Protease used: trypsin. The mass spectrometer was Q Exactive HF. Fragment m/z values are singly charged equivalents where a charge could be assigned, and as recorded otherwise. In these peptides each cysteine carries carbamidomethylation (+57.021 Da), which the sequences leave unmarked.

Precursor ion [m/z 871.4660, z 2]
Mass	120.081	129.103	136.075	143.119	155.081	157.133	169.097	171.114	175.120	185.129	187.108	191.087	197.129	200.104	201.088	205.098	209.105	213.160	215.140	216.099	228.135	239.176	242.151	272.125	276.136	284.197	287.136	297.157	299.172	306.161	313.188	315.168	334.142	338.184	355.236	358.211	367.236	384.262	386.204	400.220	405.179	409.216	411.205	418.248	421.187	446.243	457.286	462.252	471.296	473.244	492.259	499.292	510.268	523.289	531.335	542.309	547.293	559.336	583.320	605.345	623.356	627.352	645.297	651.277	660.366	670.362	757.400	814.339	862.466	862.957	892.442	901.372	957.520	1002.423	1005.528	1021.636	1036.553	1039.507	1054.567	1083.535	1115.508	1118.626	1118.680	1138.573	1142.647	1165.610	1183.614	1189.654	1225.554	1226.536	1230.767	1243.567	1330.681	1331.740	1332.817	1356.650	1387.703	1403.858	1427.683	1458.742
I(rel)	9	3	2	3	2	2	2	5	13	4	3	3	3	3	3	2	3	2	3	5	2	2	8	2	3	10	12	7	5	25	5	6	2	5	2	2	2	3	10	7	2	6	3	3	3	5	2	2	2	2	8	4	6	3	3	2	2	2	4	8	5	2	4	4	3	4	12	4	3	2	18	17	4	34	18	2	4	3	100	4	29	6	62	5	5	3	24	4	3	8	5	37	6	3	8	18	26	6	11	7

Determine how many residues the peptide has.
A total of 17 residues.

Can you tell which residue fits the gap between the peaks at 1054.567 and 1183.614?
Difference 129.047, in line with glutamate (E) (residue mass 129.043).

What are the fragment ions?
120.081 (immonium F); 143.119 (a2); 171.114 (b2); 175.120 (y1); 242.151 (int GLA); 276.136 (int AGF); 284.197 (b3); 299.172 (int GLAG); 334.142 (int GFE); 355.236 (b4); 405.179 (int AGFE); 670.362 (y6); 757.400 (y7); 862.466 (prec-18^2); 862.957 (prec-17^2); 957.520 (y9); 1036.553 (y10-18); 1054.567 (y10); 1165.610 (y11-18); 1183.614 (y11); 1330.681 (y12); 1387.703 (y13); 1458.742 (y14)

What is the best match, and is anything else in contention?
LGLAGFEPSISSGHLTR
How sure: 0.99

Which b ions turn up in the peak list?
b2, b3 and b4.

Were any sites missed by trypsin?
The peptide contains none.

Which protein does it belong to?
Oxidoreductase (SRIMR7_34870, A0ABY3ZB45), residues 248 to 264.

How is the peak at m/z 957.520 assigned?
mz=957.520; ion=y9; description=the last 9 residues (SISSGHLTR), charge 1+